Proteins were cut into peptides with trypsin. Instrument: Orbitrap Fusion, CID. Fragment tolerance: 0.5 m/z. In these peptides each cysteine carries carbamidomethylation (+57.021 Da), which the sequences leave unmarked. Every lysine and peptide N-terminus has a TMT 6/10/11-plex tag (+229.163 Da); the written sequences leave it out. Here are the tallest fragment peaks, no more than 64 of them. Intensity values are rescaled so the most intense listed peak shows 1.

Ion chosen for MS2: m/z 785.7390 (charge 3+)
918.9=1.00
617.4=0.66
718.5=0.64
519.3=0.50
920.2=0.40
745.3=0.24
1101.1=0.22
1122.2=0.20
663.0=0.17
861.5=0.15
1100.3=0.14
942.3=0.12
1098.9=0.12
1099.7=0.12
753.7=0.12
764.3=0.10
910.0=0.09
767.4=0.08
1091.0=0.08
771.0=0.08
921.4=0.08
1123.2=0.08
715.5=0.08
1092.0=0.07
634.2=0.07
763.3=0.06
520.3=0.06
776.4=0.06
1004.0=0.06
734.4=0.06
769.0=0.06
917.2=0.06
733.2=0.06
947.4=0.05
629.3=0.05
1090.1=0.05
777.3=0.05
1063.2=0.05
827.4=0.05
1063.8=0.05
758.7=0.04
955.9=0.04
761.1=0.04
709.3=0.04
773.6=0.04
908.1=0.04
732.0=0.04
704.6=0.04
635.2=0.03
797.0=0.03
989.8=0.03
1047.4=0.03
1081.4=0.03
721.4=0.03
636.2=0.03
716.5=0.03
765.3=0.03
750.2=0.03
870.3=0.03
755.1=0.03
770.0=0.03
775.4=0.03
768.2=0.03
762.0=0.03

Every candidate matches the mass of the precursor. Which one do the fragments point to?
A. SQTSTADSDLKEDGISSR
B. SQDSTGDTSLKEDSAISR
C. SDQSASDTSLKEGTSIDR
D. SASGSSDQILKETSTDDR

Final answer: A, SQTSTADSDLKEDGISSR. Per candidate, the matched b and y ions number 17 for A, 7 for B, 5 for C and 3 for D.

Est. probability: 0.99
Peak labels:
m/z 519.3: y5
m/z 520.3: y5 13C
m/z 617.4: y9^2
m/z 634.2: y6
m/z 635.2: y6 13C
m/z 718.5: y11^2
m/z 745.3: y7-H2O
m/z 763.3: y7
m/z 861.5: b12^2
m/z 910.0: b13-H2O^2
m/z 918.9: b13^2
m/z 920.2: b7
m/z 921.4: b7 13C
m/z 955.9: y16^2
m/z 1091.0: b17^2
m/z 1122.2: b9
m/z 1123.2: b9 13C